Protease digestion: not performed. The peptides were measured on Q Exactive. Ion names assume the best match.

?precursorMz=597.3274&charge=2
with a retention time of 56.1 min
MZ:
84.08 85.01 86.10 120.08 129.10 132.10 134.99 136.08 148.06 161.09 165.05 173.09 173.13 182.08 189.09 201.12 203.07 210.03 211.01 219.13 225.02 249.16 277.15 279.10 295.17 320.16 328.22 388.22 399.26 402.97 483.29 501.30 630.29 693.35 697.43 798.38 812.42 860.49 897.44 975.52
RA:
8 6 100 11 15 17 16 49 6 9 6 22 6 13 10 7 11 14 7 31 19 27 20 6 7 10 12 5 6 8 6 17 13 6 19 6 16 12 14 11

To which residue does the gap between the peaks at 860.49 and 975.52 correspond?
Difference 115.03, in line with aspartate (D) (residue mass 115.03).

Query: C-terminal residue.
L/I (leucine or isoleucine).

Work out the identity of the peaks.
84.08,immonium K-NH3
86.10,immonium L/I
132.10,y1
136.08,immonium Y
161.09,a2
189.09,b2
201.12,y2-H2O
203.07,internal DS
219.13,y2
279.10,internal YD
388.22,b4
483.29,b5-H2O
501.30,b5
693.35,y6
697.43,b7
860.49,b8
975.52,b9

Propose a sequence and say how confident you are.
{"TSAKLPVYDSL": "99%"}

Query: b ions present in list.
b2, b4, b5, b7, b8 and b9.

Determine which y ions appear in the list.
y1, y2 and y6.